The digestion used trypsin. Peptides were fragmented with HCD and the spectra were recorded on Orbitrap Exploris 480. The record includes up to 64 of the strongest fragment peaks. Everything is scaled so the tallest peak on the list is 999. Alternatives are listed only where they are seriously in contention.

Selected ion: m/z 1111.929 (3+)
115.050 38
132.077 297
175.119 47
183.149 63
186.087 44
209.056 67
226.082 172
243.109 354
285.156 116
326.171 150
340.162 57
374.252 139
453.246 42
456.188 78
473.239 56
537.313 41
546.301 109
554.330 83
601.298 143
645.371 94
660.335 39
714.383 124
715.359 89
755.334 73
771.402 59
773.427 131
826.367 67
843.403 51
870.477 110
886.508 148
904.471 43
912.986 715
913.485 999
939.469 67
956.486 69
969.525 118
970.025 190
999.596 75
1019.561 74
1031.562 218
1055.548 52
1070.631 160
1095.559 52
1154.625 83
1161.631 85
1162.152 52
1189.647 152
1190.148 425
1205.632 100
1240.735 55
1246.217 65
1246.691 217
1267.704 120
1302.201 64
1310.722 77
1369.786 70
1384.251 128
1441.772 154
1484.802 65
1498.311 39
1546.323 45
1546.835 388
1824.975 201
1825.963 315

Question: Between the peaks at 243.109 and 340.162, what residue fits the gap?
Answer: The residue mass of proline (P) is 97.053, which matches the gap of 97.053.

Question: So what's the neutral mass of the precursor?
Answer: 3332.765 Da, which is the difference m/z − 1.00728 multiplied by 3.

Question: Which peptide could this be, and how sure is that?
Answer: NQPIDFQLGVGQVIPGWDEGIALLQVGDKAR (very strong)

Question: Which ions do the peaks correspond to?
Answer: 913.485 [y17++ 13C]; 912.986 [y17++]; 243.109 [b2+]; 1825.963 [y17+ 13C]; 1824.975 [y17+]; 970.025 [y18++ 13C]; 226.082 [b2-NH3+]; 1070.631 [y10+]; 1189.647 [y23++]; 326.171 [int PID]; 886.508 [y8+]; 601.298 [int PIDFQ]; 374.252 [y3+]; 773.427 [y7+]; 714.383 [int PIDFQL]; 969.525 [y18++]; 285.156 [int VGQ]; 546.301 [y5+]; 645.371 [y6+]; 456.188 [int PGWD]; 999.596 [y9+]; 1369.786 [y13+]; 956.486 [b8+]; 939.469 [b8-NH3+]; 826.367 [b7-NH3+]; 1484.802 [y14+]; 340.162 [b3+]; 473.239 [int PIDF]; 1240.735 [y12+]; 1095.559 [b10-NH3+]; 843.403 [b7+]; 175.119 [y1+]; 1546.323 [y29++]; 904.471 [y17-NH3++]; 453.246 [b4+]

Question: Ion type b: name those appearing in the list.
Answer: b2, b3, b4, b7 and b8.

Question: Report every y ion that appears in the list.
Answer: y1, y3, y5, y6, y7, y8, y9, y10, y12, y13, y14, y17, y18, y23 and y29.

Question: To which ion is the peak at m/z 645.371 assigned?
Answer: m/z 645.371 is due to y6+, that is, the last 6 residues (VGDKAR), charge 1+.

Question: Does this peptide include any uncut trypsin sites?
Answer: 1 missed, following K29.